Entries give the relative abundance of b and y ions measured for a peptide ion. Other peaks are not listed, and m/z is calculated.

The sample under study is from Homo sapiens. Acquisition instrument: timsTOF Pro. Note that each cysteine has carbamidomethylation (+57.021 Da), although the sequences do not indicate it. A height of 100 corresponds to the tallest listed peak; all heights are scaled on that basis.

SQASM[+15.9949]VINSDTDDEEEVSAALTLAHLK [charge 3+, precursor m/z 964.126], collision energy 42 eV
216.098 / 37 "b2"
287.135 / 58 "b3"
374.167 / 51 "b4"
397.256 / 8 "y3"
433.777 / 48 "y8²⁺"
468.293 / 50 "y4"
469.295 / 69 "y9²⁺"
512.811 / 52 "y10²⁺"
521.202 / 36 "b5"
581.377 / 33 "y5"
620.271 / 46 "b6"
682.425 / 100 "y6"
733.355 / 44 "b7"
795.509 / 51 "y7"
813.423 / 36 "y15²⁺"
847.398 / 32 "b8"
866.546 / 28 "y8"
921.460 / 48 "y17²⁺"
934.430 / 42 "b9"
937.583 / 46 "y9"
1022.490 / 48 "y19²⁺"
1024.615 / 50 "y10"
1049.457 / 47 "b10"
1079.511 / 72 "y20²⁺"
1123.683 / 36 "y11"
1136.053 / 45 "y21²⁺"
1150.505 / 27 "b11"
1185.587 / 45 "y22²⁺"
1252.726 / 32 "y12"
1259.105 / 48 "y23²⁺"
1302.621 / 41 "y24²⁺"
1316.090 / 7 "b25²⁺"
1338.139 / 36 "y25²⁺"

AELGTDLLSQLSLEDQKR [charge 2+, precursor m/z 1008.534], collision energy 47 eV
303.214 / 25 "y2"
314.171 / 41 "b3"
431.272 / 100 "y3"
472.240 / 47 "b5"
546.299 / 80 "y4"
587.267 / 70 "b6"
675.342 / 42 "y5"
700.351 / 59 "b7"
788.426 / 19 "y6"
813.435 / 80 "b8"
875.458 / 23 "y7"
900.467 / 28 "b9"
988.542 / 53 "y8"
1028.526 / 48 "b10"
1116.601 / 50 "y9"
1141.610 / 52 "b11"
1203.633 / 88 "y10"
1228.642 / 9 "b12"
1316.717 / 29 "y11"
1429.801 / 28 "y12"

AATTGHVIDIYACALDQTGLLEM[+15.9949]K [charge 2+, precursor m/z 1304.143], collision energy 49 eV
294.148 / 83 "y2"
539.257 / 41 "b6"
638.326 / 17 "b7"
751.410 / 16 "b8"
866.437 / 34 "b9"
935.487 / 64 "y8"
979.521 / 100 "b10"
1142.584 / 55 "b11"
1234.635 / 58 "y11"
1394.665 / 42 "y12"

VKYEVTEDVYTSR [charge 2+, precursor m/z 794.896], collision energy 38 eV
391.234 / 100 "b3"
520.277 / 33 "b4"
526.262 / 97 "y4"
619.345 / 44 "b5"
625.330 / 54 "y5"
720.393 / 54 "b6"
964.462 / 32 "b8"
970.448 / 47 "y8"
1069.516 / 94 "y9"
1361.622 / 27 "y11"

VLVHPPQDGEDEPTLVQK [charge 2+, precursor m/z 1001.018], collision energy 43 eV
275.171 / 85 "y2"
449.287 / 80 "b4"
546.340 / 100 "b5"
685.424 / 38 "y6"
814.467 / 77 "y7"
886.478 / 39 "b8"
1058.536 / 39 "y9"
1187.569 / 68 "b11"
1316.612 / 29 "b12"
1552.749 / 54 "y14"

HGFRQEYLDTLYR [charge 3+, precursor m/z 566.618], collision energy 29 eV
249.632 / 35 "b4²⁺"
338.182 / 24 "y2"
342.156 / 23 "b3"
378.183 / 40 "b6²⁺"
451.266 / 37 "y3"
459.714 / 61 "b7²⁺"
498.257 / 6 "b4"
516.257 / 31 "b8²⁺"
552.314 / 39 "y4"
573.770 / 24 "b9²⁺"
624.294 / 42 "b10²⁺"
626.316 / 22 "b5"
667.341 / 64 "y5"
680.836 / 34 "b11²⁺"
752.383 / 50 "y11²⁺"
755.358 / 16 "b6"
780.425 / 49 "y6"
780.894 / 100 "y12²⁺"
918.422 / 16 "b7"
943.488 / 23 "y7"
1072.531 / 38 "y8"
1200.589 / 34 "y9"

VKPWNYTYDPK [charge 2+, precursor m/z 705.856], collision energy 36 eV
228.171 / 75 "b2"
244.166 / 100 "y2"
359.193 / 36 "y3"
511.303 / 47 "b4"
522.256 / 52 "y4"
623.304 / 42 "y5"
786.367 / 53 "y6"
788.409 / 21 "b6"
900.410 / 49 "y7"
1086.489 / 22 "y8"
1167.547 / 53 "b9"
1183.542 / 57 "y9"

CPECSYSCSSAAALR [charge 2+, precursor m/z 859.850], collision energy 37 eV
258.091 / 92 "b2"
359.240 / 81 "y3"
387.133 / 100 "b3"
430.277 / 95 "y4"
501.314 / 21 "y5"
547.164 / 98 "b4"
588.346 / 54 "y6"
634.196 / 26 "b5"
675.378 / 49 "y7"
797.259 / 9 "b6"
835.409 / 75 "y8"
884.291 / 29 "b7"
922.441 / 50 "y9"
1085.504 / 61 "y10"
1131.354 / 17 "b9"
1172.536 / 53 "y11"
1218.386 / 24 "b10"
1289.423 / 39 "b11"
1332.567 / 79 "y12"
1360.460 / 17 "b12"

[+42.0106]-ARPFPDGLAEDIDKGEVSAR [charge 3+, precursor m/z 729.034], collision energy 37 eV
333.188 / 25 "y3"
373.711 / 11 "y7²⁺"
432.257 / 4 "y4"
448.735 / 25 "b8²⁺"
487.767 / 65 "y9²⁺"
514.277 / 58 "b4"
545.280 / 42 "y10²⁺"
609.802 / 25 "y11²⁺"
618.321 / 100 "y6"
645.320 / 12 "y12²⁺"
726.357 / 27 "b6"
730.373 / 21 "y14²⁺"
746.416 / 17 "y7"
787.886 / 23 "y15²⁺"
836.413 / 17 "y16²⁺"
861.442 / 25 "y8"
896.462 / 5 "b8"
967.500 / 4 "b9"
974.527 / 17 "y9"
1089.553 / 11 "y10"
1096.542 / 15 "b10"
1211.569 / 16 "b11"
1324.653 / 25 "b12"
1439.680 / 4 "b13"

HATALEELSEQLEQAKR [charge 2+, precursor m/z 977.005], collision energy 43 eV
310.151 / 82 "b3"
374.251 / 38 "y3"
381.188 / 97 "b4"
494.272 / 38 "b5"
502.310 / 85 "y4"
623.315 / 18 "b6"
744.436 / 38 "y6"
752.357 / 100 "b7"
872.495 / 39 "y7"
1001.537 / 43 "y8"
1088.569 / 41 "y9"
1201.654 / 43 "y10"
1330.696 / 18 "y11"
1451.701 / 36 "b13"

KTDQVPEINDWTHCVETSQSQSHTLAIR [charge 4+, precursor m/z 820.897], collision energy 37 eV
399.235 / 100 "y7²⁺"
472.324 / 68 "y4"
572.304 / 67 "b5"
710.431 / 42 "y6"
714.344 / 64 "b12²⁺"
798.399 / 48 "b7"
858.920 / 82 "y15²⁺"
925.521 / 41 "y8"
927.450 / 59 "y16²⁺"
1025.526 / 65 "b9"
1070.984 / 56 "b18²⁺"
1355.138 / 72 "y23²⁺"

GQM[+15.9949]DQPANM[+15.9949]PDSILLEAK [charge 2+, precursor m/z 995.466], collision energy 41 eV
218.150 / 69 "y2"
347.193 / 73 "y3"
448.150 / 59 "b4"
460.277 / 100 "y4"
573.361 / 73 "y5"
576.208 / 78 "b5"
673.261 / 70 "b6"
686.445 / 28 "y6"
744.298 / 11 "b7"
773.477 / 59 "y7"
858.341 / 36 "b8"
888.504 / 10 "y8"
985.556 / 73 "y9"
1005.376 / 32 "b9"
1132.592 / 49 "y10"
1246.635 / 26 "y11"
1414.725 / 10 "y13"
1417.572 / 24 "b13"

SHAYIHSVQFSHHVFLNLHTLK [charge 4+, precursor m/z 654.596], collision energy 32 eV
225.098 / 15 "b2"
260.197 / 26 "y2"
296.135 / 17 "b3"
355.174 / 40 "b6²⁺"
361.245 / 32 "y3"
363.219 / 12 "y6²⁺"
398.690 / 23 "b7²⁺"
448.225 / 13 "b8²⁺"
459.199 / 35 "b4"
498.303 / 14 "y4"
512.254 / 27 "b9²⁺"
572.283 / 100 "b5"
585.788 / 24 "b10²⁺"
611.359 / 40 "y10²⁺"
611.388 / 4 "y5"
629.304 / 26 "b11²⁺"
679.888 / 25 "y11²⁺"
697.834 / 27 "b12²⁺"
709.342 / 22 "b6"
723.404 / 20 "y12²⁺"
725.430 / 17 "y6"
766.363 / 28 "b13²⁺"
796.374 / 23 "b7"
796.938 / 33 "y13²⁺"
815.897 / 13 "b14²⁺"
838.515 / 8 "y7"
860.968 / 26 "y14²⁺"
889.432 / 15 "b15²⁺"
895.442 / 20 "b8"
954.018 / 15 "y16²⁺"
985.583 / 34 "y8"
1002.995 / 19 "b17²⁺"
1022.547 / 21 "y17²⁺"
1023.501 / 16 "b9"
1079.089 / 4 "y18²⁺"
1084.651 / 17 "y9"
1170.569 / 8 "b10"
1257.601 / 8 "b11"

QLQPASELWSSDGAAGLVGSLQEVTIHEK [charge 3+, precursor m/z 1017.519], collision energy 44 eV
242.150 / 73 "b2"
370.208 / 83 "b3"
413.214 / 81 "y3"
467.261 / 75 "b4"
526.298 / 96 "y4"
538.298 / 34 "b5"
620.830 / 47 "y11²⁺"
627.346 / 74 "y5"
670.364 / 90 "y12²⁺"
726.414 / 26 "y6"
754.373 / 35 "b7"
755.417 / 84 "y14²⁺"
855.457 / 74 "y7"
867.457 / 48 "b8"
983.516 / 45 "y8"
1053.536 / 69 "b9"
1092.550 / 13 "y21²⁺"
1149.092 / 93 "y22²⁺"
1213.614 / 100 "y23²⁺"
1240.653 / 78 "y11"
1292.648 / 62 "y25²⁺"
1339.722 / 30 "y12"
1341.174 / 43 "y26²⁺"